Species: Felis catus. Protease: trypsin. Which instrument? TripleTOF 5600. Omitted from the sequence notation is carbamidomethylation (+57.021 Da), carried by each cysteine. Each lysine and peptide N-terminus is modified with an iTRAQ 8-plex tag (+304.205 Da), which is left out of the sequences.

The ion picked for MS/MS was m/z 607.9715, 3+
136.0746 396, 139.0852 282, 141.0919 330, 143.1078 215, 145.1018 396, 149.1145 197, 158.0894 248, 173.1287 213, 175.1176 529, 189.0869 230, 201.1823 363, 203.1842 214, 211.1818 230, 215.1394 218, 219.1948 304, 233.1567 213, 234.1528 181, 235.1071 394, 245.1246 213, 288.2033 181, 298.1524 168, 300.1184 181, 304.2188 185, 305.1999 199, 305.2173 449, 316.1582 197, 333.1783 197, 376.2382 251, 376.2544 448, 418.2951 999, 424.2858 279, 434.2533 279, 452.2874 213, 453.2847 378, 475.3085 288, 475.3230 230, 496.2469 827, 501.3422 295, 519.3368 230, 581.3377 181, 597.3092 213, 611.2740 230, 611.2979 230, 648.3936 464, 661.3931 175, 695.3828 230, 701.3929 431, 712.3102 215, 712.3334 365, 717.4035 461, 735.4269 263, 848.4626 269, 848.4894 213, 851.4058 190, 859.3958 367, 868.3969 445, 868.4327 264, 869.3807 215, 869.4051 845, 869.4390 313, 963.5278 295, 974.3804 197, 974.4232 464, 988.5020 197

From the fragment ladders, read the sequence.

Precursor record: m/z 607.9715 | charge 3+ | neutral mass 1820.893 Da.

The y ladder begins at 19.018 (water plus a proton) and is read from the C-terminus:
y1 175.1176: +156.0998 = R
y 496.2469: +321.1293 = a stretch of undetermined residues
y 611.2740: +115.0271 = D
y 712.3334: +101.0594 = T
y 859.3958: +147.0624 = F
y 974.4232: +115.0274 = D
Subtract the last y ion from the whole peptide (MH+): 847.48 = a stretch of undetermined residues

The b ions, taken from the N-terminus, build up from a proton (1.007):
b1 418.2951: +417.2878 = L/I with the terminal +304.21
b2 519.3368: +101.0417 = T
b3 648.3936: +129.0568 = E
b4 735.4269: +87.0333 = S
b6 963.5278: +228.1009 = possibly D + L/I, or E + V, or M + P, or N + N

Joining the ladders at b 735.4269 and y 974.4232: 113.06 = L/I

What the steps support is LTESLDFTD{321.1293}R; they leave the rest open. L stands for leucine or isoleucine, which have the same mass.

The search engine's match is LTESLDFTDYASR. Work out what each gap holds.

321.1293 Da is YAS, whose residues add up to 321.132.
Calculated mass 1820.910 Da; observed 1820.893 Da.

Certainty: 99%
Peaks accounted for:
* 136.0746 = imm. Y
* 158.0894 = y1-NH3
* 175.1176 = y1
* 245.1246 = y2-NH3
* 316.1582 = y3-NH3
* 418.2951 = b1
* 496.2469 = y4
* 501.3422 = b2-H2O
* 519.3368 = b2
* 611.2740 = y5
* 648.3936 = b3
* 712.3334 = y6
* 717.4035 = b4-H2O
* 735.4269 = b4
* 848.4894 = b5
* 859.3958 = y7
* 963.5278 = b6
* 974.4232 = y8